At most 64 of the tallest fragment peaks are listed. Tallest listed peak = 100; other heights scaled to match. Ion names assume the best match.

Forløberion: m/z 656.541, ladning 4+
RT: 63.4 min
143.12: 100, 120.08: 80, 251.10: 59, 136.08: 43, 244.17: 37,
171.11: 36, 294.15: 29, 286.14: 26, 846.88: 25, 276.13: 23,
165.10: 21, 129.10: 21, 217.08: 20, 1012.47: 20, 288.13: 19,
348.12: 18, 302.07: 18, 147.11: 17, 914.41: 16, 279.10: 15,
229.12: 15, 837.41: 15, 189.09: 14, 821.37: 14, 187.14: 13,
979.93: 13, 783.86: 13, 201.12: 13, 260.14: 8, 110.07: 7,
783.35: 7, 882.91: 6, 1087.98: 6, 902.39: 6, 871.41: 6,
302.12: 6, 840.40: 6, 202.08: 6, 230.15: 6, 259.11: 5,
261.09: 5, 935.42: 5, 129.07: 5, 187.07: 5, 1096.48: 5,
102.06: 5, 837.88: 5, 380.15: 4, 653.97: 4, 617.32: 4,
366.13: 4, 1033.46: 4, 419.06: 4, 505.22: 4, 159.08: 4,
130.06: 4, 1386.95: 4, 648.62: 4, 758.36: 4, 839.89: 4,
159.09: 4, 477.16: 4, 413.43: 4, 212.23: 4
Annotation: {"147.11": "y1", "294.15": "y2", "821.37": "y14²⁺", "914.41": "y16²⁺", "979.93": "y17²⁺", "1087.98": "y19²⁺", "171.11": "b2", "286.14": "b3", "882.91": "b16²⁺", "129.10": "y1-H2O", "230.15": "y2-CH4SO", "143.12": "a2", "348.12": "int. SEM", "366.13": "int. DYS", "380.15": "int. YSE", "102.06": "imm. E", "110.07": "imm. H", "136.08": "imm. Y"}
Proposed sequence: GLDYSEMSVAYRPSHADATYDM(ox)K
Confidence: 90%
Bond coverage: 9 of 22
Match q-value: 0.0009
Precursor neutral mass: 2622.135 Da

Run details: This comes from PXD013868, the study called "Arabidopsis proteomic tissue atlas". The sample material stems from Arabidopsis thaliana. Recorded for this sample: strain: Columbia-0; genotype: wild type. Peptides were produced with trypsin as the protease. Fragmentation by HCD; spectra measured on Q Exactive HF.